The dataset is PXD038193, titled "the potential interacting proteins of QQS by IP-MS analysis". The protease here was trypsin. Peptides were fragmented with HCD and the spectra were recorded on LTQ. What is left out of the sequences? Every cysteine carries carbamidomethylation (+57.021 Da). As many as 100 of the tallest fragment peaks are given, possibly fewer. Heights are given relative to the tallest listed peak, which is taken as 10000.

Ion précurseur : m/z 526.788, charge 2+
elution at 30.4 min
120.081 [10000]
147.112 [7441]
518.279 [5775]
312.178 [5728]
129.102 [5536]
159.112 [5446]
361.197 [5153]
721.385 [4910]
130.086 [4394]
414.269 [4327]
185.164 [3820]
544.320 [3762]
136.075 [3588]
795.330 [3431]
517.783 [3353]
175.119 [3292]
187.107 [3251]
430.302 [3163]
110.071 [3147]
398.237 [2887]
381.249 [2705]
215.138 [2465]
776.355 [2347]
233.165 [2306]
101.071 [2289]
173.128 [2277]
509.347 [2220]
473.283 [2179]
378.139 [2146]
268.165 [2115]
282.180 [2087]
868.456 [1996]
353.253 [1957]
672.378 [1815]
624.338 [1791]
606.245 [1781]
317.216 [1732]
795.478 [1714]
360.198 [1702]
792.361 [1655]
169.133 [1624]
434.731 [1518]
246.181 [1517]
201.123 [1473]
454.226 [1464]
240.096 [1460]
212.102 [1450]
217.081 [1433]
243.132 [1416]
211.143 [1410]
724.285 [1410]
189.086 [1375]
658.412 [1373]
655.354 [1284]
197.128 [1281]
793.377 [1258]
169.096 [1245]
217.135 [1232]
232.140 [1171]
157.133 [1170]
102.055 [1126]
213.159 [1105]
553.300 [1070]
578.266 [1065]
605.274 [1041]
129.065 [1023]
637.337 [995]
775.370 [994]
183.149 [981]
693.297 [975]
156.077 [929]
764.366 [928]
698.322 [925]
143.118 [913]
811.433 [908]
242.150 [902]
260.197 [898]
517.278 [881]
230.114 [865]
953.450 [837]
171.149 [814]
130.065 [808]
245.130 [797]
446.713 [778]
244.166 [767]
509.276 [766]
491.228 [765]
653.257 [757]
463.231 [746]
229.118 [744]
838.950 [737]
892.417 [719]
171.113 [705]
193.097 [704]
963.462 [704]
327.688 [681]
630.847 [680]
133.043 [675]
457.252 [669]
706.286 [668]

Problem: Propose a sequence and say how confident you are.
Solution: QEHIDLGIK
Estimated probability: 99%
Could also be: none found

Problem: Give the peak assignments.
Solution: a(1) 101.071, immonium E 102.055, immonium H 110.071, y(1)-H2O 129.102, y(1)-NH3 130.086, y(1) 147.112, a(2) 230.114, b(2)-H2O 240.096, y(2) 260.197, y(3) 317.216, b(3)-NH3 378.139, y(7)++ 398.237, y(4) 430.302, b(4)-NH3 491.228, precursor-H2O++ 517.783, precursor-NH3++ 518.279, b(5)-H2O 605.274, b(5)-NH3 606.245, y(6) 658.412, b(7)-H2O 775.370, b(7)-NH3 776.355, b(7) 793.377, y(7) 795.478

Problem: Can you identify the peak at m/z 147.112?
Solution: At m/z 147.112 the ion is y(1), which denotes the last residue (K), charge 1+.